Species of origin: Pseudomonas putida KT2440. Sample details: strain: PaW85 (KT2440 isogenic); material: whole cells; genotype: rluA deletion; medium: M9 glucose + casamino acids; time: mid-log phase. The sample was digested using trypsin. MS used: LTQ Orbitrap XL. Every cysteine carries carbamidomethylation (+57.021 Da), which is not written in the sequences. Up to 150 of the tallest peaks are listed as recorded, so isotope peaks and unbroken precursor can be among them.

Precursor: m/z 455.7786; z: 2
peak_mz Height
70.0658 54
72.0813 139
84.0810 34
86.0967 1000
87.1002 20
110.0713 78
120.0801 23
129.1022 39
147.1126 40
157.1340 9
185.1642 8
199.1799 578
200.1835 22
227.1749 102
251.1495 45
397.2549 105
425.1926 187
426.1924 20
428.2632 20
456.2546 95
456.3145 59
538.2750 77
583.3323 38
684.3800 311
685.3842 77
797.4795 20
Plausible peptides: {"LITWHIK": 0.99}
Modifications: none | Elemental formula: C45H71N11O9 | Share of listed intensity explained: 87% | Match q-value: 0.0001 | Precursor neutral mass: 909.543 Da | Residues the ladder does not order: H5-I6
Peak annotations: 147.11 [y1] | 397.25 [y3] | 583.33 [y4] | 684.38 [y5] | 227.17 [b2] | 129.10 [y1-H2O] | 199.18 [a2] | 251.15 [internal HI] | 425.19 [internal TWH] | 538.28 [internal ITWH] | 84.08 [immonium K-NH3] | 86.10 [immonium L/I] | 110.07 [immonium H] | 87.10 [immonium L/I isotope] | 200.18 [a2 isotope] | 426.19 [internal TWH isotope] | 685.38 [y5 isotope]